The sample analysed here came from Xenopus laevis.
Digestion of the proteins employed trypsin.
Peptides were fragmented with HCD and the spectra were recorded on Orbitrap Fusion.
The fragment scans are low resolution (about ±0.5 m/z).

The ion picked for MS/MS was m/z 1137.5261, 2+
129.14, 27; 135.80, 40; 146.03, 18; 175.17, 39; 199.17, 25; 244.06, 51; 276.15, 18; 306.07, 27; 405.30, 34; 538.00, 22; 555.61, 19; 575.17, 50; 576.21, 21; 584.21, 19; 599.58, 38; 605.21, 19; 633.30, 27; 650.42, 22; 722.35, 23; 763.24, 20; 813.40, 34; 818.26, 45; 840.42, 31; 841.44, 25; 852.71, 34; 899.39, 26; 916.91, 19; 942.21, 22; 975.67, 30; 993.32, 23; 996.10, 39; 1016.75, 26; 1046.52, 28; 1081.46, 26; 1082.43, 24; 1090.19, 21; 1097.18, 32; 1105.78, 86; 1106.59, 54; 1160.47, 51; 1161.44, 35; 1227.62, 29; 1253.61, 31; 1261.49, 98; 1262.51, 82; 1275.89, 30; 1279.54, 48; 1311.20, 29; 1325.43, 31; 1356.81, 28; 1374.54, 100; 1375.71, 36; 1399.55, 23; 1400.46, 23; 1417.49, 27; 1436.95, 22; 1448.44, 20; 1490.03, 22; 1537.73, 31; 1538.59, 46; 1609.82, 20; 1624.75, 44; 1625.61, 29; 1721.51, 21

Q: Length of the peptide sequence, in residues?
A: 20 residues.

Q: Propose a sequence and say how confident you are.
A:
* GSYNDLSYITNNNQDGIVMR, 0.99

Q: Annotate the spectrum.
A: 175.17 (y1); 306.07 (y2); 405.30 (y3); 575.17 (y5); 818.26 (y7); 1046.52 (y9); 1160.47 (y10); 1261.49 (y11); 1374.54 (y12); 1537.73 (y13); 1624.75 (y14); 650.42 (b6); 633.30 (b6-NH3); 135.80 (Imm-Y); 576.21 (y5 M+1); 1161.44 (y10 M+1); 1262.51 (y11 M+1); 1375.71 (y12 M+1); 1625.61 (y14 M+1)

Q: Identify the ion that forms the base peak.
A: The ion y12 accounts for m/z 1374.54: the last 12 residues (ITNNNQDGIVMR), charge 1+.

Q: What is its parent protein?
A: Phosphatidylserine decarboxylase proenzyme, mitochondrial (pisd.L, Q640X5), residues 349 to 368.